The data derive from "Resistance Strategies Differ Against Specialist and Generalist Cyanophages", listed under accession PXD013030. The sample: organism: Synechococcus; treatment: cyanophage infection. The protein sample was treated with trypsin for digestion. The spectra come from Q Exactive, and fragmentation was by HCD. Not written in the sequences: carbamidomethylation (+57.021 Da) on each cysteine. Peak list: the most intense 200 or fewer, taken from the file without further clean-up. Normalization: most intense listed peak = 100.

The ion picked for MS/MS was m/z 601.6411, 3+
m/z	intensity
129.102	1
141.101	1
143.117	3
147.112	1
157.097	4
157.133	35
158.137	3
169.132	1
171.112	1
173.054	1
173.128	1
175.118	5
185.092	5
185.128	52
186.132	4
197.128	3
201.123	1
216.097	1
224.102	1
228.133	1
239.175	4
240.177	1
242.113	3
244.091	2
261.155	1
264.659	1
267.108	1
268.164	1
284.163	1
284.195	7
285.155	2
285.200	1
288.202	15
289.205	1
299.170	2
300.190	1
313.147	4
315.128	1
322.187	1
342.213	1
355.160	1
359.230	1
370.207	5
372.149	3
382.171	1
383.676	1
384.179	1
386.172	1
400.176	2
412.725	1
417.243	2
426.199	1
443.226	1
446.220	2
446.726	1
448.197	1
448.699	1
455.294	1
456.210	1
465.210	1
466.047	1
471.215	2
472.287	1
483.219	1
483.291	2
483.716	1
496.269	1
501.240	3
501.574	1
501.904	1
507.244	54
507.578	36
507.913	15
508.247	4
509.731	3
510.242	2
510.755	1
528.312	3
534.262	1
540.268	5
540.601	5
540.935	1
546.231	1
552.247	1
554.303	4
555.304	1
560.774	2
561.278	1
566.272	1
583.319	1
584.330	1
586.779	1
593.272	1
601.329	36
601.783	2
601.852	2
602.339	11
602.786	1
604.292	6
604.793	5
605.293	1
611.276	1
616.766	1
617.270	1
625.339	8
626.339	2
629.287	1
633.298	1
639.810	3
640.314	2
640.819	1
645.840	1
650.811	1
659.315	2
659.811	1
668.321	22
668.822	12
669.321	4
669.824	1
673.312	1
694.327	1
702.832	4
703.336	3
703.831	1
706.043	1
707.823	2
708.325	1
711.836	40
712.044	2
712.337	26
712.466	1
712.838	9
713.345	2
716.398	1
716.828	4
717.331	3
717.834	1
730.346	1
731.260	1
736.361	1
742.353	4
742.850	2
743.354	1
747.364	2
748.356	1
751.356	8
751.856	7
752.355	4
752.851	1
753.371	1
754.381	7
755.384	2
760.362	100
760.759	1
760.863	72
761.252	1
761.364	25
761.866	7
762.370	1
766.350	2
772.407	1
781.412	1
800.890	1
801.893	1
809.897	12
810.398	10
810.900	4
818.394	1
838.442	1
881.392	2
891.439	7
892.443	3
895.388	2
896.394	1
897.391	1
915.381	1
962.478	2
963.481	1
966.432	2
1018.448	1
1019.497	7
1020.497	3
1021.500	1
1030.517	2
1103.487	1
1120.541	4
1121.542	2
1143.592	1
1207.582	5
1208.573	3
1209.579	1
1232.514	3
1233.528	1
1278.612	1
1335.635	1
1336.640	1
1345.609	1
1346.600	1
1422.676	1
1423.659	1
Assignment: AIVPSGASTGAHEAHELR (99%)
Bond coverage: 16 of 17
Observed mass: 1801.901 Da
Order not fixed by the main ion series: A1-I2
Fragment ions: 175.118: y_1 | 288.202: y_2 | 417.243: y_3 | 554.303: y_4 | 625.339: y_5 | 754.381: y_6 | 891.439: y_7 | 446.220: y_7 2+ | 962.478: y_8 | 1019.497: y_9 | 1120.541: y_10 | 560.774: y_10 2+ | 1207.582: y_11 | 604.292: y_11 2+ | 1278.612: y_12 | 639.810: y_12 2+ | 1335.635: y_13 | 668.321: y_13 2+ | 1422.676: y_14 | 711.836: y_14 2+ | 760.362: y_15 2+ | 507.244: y_15 3+ | 809.897: y_16 2+ | 540.268: y_16 3+ | 185.128: b_2 | 284.195: b_3 | 659.315: y_13-H2O 2+ | 702.832: y_14-H2O 2+ | 751.356: y_15-H2O 2+ | 800.890: y_16-H2O 2+ | 157.133: a_2 | 157.097: internal PS-CO | 169.132: internal VP-CO | 185.092: internal PS | 197.128: internal VP | 216.097: internal SGA | 224.102: internal PSG-H2O | 242.113: internal PSG | 267.108: internal HE | 313.147: internal PSGA | 158.137: a_2 M+1 | 186.132: b_2 M+1 | 285.200: b_3 M+1 | 289.205: y_2 M+1 | 446.726: y_7 2+ M+1 | 507.578: y_15 3+ M+1 | 507.913: y_15 3+ M+2 | 508.247: y_15 3+ M+3 | 540.601: y_16 3+ M+1 | 540.935: y_16 3+ M+2 | 555.304: y_4 M+1 | 561.278: y_10 2+ M+1 | 604.793: y_11 2+ M+1 | 605.293: y_11 2+ M+2 | 626.339: y_5 M+1 | 640.314: y_12 2+ M+1 | 640.819: y_12 2+ M+2 | 659.811: y_13-H2O 2+ M+1 | 668.822: y_13 2+ M+1 | 669.321: y_13 2+ M+2 | 669.824: y_13 2+ M+3 | 703.336: y_14-H2O 2+ M+1 | 703.831: y_14-H2O 2+ M+2 | 712.337: y_14 2+ M+1 | 712.838: y_14 2+ M+2 | 713.345: y_14 2+ M+3 | 751.856: y_15-H2O 2+ M+1 | 752.355: y_15-H2O 2+ M+2 | 752.851: y_15-H2O 2+ M+3 | 755.384: y_6 M+1 | 760.863: y_15 2+ M+1 | 761.364: y_15 2+ M+2 | 761.866: y_15 2+ M+3 | 810.398: y_16 2+ M+1 | 810.900: y_16 2+ M+2 | 892.443: y_7 M+1 | 963.481: y_8 M+1 | 1020.497: y_9 M+1 | 1021.500: y_9 M+2 | 1121.542: y_10 M+1 | 1336.640: y_13 M+1